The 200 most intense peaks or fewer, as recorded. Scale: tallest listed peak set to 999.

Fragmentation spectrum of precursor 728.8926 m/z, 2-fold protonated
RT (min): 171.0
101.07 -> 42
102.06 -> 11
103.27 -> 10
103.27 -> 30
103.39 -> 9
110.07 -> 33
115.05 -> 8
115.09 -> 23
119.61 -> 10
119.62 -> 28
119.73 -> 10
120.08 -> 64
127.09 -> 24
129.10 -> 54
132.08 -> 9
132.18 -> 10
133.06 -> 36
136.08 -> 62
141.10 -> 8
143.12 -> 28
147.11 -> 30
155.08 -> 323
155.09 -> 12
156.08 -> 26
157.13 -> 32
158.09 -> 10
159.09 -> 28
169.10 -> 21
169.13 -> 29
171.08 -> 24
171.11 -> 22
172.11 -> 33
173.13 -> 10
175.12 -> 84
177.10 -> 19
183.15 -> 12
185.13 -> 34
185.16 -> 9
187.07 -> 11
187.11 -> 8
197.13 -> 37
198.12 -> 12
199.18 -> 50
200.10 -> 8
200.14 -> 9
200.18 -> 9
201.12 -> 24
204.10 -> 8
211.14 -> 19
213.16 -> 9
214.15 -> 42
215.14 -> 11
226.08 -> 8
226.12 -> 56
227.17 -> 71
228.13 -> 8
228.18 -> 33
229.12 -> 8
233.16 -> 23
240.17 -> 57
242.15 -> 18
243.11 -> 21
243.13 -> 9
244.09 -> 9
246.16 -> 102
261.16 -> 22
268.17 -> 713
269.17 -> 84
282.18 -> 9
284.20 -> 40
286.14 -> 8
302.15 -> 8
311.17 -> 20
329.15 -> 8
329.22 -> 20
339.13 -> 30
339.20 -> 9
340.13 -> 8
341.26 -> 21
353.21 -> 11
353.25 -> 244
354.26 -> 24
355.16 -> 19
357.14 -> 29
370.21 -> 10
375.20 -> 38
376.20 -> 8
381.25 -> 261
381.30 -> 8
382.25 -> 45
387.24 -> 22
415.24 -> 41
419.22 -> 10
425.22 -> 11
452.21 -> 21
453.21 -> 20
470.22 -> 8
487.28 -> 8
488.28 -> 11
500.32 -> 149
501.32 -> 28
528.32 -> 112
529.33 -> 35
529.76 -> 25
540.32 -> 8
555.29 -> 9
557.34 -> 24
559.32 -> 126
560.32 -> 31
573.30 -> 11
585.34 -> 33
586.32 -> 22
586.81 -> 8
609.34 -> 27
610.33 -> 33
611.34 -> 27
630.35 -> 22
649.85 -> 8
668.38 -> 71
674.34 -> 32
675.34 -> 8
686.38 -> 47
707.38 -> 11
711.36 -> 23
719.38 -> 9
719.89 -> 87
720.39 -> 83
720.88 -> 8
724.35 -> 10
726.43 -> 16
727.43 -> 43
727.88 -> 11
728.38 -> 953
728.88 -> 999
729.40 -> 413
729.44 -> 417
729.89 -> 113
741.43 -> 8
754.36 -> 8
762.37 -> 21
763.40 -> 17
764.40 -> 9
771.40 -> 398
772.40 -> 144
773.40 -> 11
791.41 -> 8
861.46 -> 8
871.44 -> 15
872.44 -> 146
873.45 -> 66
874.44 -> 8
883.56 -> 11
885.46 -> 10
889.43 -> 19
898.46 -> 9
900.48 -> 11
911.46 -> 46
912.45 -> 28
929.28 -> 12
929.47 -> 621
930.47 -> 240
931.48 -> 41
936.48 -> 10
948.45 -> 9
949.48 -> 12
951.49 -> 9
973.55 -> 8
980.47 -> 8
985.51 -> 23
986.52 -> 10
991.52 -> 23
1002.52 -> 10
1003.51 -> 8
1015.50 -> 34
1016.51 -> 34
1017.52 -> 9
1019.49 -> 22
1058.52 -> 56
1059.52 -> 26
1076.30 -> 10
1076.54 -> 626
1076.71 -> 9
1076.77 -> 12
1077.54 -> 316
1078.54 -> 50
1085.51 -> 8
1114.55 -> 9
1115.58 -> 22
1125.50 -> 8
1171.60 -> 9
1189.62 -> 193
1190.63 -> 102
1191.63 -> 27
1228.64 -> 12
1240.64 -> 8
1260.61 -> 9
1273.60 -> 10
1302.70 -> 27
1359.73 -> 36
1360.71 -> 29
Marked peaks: y1 +R at 175.12, y2 +A at 246.16, y3 +E at 375.20, y4 +I at 488.28, y5 +A at 559.32, y6 +D at 674.34, y7 +P at 771.40, y8 +T at 872.44, y9 +G at 929.47, y10 +F at 1076.54, y11 +L at 1189.62, y12 +L at 1302.70, y13 +G at 1359.73, b2 +PG at 155.08, b3 +L at 268.17, b4 +L at 381.25, b5 +F at 528.32, b6 +G at 585.34, b7 +T at 686.38, b9 +PD at 898.46, y1-NH3 at 158.09, y9-H2O at 911.46, y10-H2O at 1058.52, y10-H2O²⁺ at 529.76, y11-H2O at 1171.60, y11-NH3²⁺ at 586.81, b7-H2O at 668.38, b10-H2O at 951.49, a2 at 127.09, a3 at 240.17, a4 at 353.25, a5 at 500.32, a6 at 557.34, precursor-H2O²⁺ at 719.89, int(GL-CO) at 143.12, int(AI-CO) at 157.13, int(GL) at 171.11, int(AI) at 185.13, int(DA) at 187.07, int(LL-CO) at 199.18, int(IE-CO) at 215.14, int(LL) at 227.17, int(LF-CO) at 233.16, int(IE) at 243.13, int(LF) at 261.16, int(GLL) at 284.20, imm(E) at 102.06, imm(F) at 120.08, b2 isotope at 156.08, int(LL-CO) isotope at 200.18, b3 isotope at 269.17, a4 isotope at 354.26, y3 isotope at 376.20, b4 isotope at 382.25, a5 isotope at 501.32, b5 isotope at 529.33, y5 isotope at 560.32, y6 isotope at 675.34, precursor-H2O²⁺ isotope at 720.39, precursor-H2O²⁺ 2nd isotope at 720.88, y7 isotope at 772.40, y7 2nd isotope at 773.40, y8 isotope at 873.45, y9-H2O isotope at 912.45, y9 isotope at 930.47, y9 2nd isotope at 931.48, y10-H2O isotope at 1059.52, y10 isotope at 1077.54, y10 2nd isotope at 1078.54, y11 isotope at 1190.63, y11 2nd isotope at 1191.63
First choice: PGLLFGTPDAIEAR (99%)
Molecular formula: C66H105N17O20
Mass error: -1.1 ppm
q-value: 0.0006
Measured neutral mass: 1455.771 Da
Peptide ends: one end was not made by the enzyme

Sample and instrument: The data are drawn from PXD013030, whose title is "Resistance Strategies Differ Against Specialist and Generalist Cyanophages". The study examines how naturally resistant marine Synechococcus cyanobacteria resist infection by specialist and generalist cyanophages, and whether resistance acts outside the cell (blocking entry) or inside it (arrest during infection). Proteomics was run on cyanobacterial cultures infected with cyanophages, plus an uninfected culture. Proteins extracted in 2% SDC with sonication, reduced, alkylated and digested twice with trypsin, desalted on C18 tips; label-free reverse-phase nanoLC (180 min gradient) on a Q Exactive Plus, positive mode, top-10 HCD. Sample details: organism: Synechococcus; treatment: uninfected. Protease: trypsin. Fragmentation method: HCD.